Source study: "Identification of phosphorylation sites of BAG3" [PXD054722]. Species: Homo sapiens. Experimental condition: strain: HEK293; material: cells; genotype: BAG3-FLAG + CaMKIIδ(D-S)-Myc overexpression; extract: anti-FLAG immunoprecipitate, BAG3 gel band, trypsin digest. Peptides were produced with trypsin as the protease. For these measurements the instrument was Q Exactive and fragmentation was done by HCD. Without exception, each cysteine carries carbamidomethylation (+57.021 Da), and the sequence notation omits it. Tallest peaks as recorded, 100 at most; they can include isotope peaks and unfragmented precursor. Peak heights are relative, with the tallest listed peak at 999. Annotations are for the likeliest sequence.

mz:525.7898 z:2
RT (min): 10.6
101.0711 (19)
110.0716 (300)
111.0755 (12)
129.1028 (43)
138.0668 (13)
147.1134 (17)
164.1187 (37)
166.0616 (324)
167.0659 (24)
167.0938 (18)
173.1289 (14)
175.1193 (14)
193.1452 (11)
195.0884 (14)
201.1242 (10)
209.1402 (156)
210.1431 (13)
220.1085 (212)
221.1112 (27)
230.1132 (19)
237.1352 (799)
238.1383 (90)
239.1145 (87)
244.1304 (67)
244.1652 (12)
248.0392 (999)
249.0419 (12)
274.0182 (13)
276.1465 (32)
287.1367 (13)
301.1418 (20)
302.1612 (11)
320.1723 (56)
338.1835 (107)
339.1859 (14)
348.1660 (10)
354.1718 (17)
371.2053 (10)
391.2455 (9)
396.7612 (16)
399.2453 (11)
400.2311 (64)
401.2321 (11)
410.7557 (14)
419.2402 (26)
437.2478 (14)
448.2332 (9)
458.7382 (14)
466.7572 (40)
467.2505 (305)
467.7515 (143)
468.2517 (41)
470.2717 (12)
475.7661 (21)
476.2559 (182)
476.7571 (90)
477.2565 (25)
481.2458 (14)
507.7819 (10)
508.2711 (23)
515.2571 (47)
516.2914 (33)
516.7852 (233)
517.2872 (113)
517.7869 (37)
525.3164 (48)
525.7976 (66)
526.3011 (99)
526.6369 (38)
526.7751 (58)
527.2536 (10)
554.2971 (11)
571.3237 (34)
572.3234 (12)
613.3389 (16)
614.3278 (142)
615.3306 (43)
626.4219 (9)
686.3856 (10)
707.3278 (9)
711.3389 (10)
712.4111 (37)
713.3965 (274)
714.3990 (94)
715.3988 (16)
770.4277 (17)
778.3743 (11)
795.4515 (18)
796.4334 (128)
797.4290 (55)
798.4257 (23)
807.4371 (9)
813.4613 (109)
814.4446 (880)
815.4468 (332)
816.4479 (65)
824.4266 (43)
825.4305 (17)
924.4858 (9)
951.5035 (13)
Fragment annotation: 244.1304 is y2; 400.2311 is y3; 515.2571 is y4; 614.3278 is y5; 713.3965 is y6; 814.4446 is y7; 951.5035 is y8; 476.2559 is y8++; 237.1352 is b2; 338.1835 is b3; 437.2478 is b4; 796.4334 is y7-H2O; 467.2505 is y8-H2O++; 320.1723 is b3-H2O; 419.2402 is b4-H2O; 209.1402 is a2; 516.7852 is precursor-H2O++; 173.1289 is int TV-CO; 201.1242 is int TV; 239.1145 is int HT; 371.2053 is int VDR; 470.2717 is int VVDR; 101.0711 is immonium Q; 110.0716 is immonium H; 111.0755 is immonium H isotope; 210.1431 is a2 isotope; 238.1383 is b2 isotope; 339.1859 is b3 isotope; 401.2321 is y3 isotope; 467.7515 is y8-H2O++ isotope; 468.2517 is y8-H2O++ 2nd isotope; 476.7571 is y8++ isotope; 477.2565 is y8++ 2nd isotope; 517.2872 is precursor-H2O++ isotope; 517.7869 is precursor-H2O++ 2nd isotope; 615.3306 is y5 isotope; 714.3990 is y6 isotope; 715.3988 is y6 2nd isotope; 815.4468 is y7 isotope; 816.4479 is y7 2nd isotope
Call: VHTVVDRPQ
Probability: 99%
Modifications: none
Molecular formula: C45H75N15O14
Precursor mass error: +3.1 ppm
Bonds covered: 7 of 8
Protein: BAG family molecular chaperone regulator 3 (BAG3, O95817)
Protein positions: 295-303
Organism: Homo sapiens
Precursor neutral mass: 1049.565 Da
Order not shown by the fragments: P8-Q9